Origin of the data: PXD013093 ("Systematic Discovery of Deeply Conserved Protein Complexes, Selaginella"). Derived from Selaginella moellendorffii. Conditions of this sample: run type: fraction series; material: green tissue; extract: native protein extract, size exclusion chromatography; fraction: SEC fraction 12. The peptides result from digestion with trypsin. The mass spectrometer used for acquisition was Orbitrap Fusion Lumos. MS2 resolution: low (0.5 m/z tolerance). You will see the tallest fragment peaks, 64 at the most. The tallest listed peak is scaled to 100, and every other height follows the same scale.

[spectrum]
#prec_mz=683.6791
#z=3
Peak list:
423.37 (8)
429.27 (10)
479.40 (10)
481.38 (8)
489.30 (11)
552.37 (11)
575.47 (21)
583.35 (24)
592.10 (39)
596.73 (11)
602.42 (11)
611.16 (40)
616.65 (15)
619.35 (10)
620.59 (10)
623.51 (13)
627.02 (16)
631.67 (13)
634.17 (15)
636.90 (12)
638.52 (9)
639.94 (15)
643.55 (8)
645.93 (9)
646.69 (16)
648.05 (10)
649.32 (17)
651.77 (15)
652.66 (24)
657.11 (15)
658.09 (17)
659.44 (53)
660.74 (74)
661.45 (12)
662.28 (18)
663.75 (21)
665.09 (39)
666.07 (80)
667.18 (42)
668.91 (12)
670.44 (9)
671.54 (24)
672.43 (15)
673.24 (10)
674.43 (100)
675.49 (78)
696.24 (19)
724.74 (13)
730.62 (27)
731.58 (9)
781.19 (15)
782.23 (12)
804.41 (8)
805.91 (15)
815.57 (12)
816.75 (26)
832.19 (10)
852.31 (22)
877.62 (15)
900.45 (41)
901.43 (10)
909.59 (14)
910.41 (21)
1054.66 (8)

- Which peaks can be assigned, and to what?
  * 481.38 = b8(2+)
* 489.30 = y5
* 575.47 = b10(2+)
* 602.42 = y6
* 611.16 = b11(2+)
* 659.44 = y7
* 660.74 = b12(2+)
* 696.24 = b13(2+)
* 724.74 = b14(2+)
* 730.62 = y8
* 731.58 = y8 isotope
* 781.19 = b15(2+)
* 816.75 = b16(2+)
* 852.31 = b17(2+)
* 909.59 = b18(2+)

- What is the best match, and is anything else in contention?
  IHHVHEHAGMAVAGLAADGR
Conf.: 99%

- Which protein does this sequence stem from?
  Proteasome subunit alpha type-3 (SELMODRAFT_270930, D8RLK8), residues 67 to 86.